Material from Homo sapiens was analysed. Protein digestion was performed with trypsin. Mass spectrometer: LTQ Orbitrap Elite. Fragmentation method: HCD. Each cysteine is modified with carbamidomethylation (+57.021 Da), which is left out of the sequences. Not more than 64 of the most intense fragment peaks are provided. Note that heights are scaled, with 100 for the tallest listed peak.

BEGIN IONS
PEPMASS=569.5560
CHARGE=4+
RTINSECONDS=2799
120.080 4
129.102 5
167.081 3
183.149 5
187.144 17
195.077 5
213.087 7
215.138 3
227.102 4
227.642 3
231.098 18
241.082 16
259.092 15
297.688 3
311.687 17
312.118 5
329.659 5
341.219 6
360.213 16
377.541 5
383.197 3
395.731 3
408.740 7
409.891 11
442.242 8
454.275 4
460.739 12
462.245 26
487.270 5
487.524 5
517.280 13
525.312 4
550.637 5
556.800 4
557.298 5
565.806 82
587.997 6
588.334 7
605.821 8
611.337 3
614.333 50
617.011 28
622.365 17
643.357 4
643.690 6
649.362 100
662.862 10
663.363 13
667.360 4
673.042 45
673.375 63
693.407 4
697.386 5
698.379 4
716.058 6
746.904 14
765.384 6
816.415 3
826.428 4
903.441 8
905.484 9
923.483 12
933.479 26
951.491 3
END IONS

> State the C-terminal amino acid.
P = proline.

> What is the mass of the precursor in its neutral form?
Using (m/z − 1.00728) × 4, the mass is 2274.195 Da.

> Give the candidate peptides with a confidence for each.
EEAPSLRPAPPPISGGGYRARP
Confidence: very strong, 99%
Runners-up: -

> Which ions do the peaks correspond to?
460.739 [y9 2+]; 517.280 [y10 2+]; 565.806 [y11 2+]; 377.541 [y11 3+]; 614.333 [y12 2+]; 409.891 [y12 3+]; 662.862 [y13 2+]; 442.242 [y13 3+]; 698.379 [y14 2+]; 746.904 [y15 2+]; 587.997 [y17 3+]; 617.011 [y18 3+]; 649.362 [y19 3+]; 673.042 [y20 3+]; 716.058 [y21 3+]; 259.092 [b2]; 951.491 [b9]; 816.415 [y8-NH3]; 903.441 [y9-NH3]; 556.800 [y11-H2O 2+]; 557.298 [y11-NH3 2+]; 605.821 [y12-NH3 2+]; 241.082 [b2-H2O]; 312.118 [b3-H2O]; 765.384 [b7-H2O]; 383.197 [b7-H2O 2+]; 933.479 [b9-H2O]; 231.098 [a2]; 454.275 [int. PSLR]; 622.365 [int. PSLRPA]; 588.334 [y17 3+ isotope]; 663.363 [y13 2+ isotope]; 673.375 [y20 3+ isotope]

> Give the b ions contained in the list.
b2 and b9.

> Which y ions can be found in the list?
y9, y10, y11, y12, y13, y14, y15, y17, y18, y19, y20 and y21.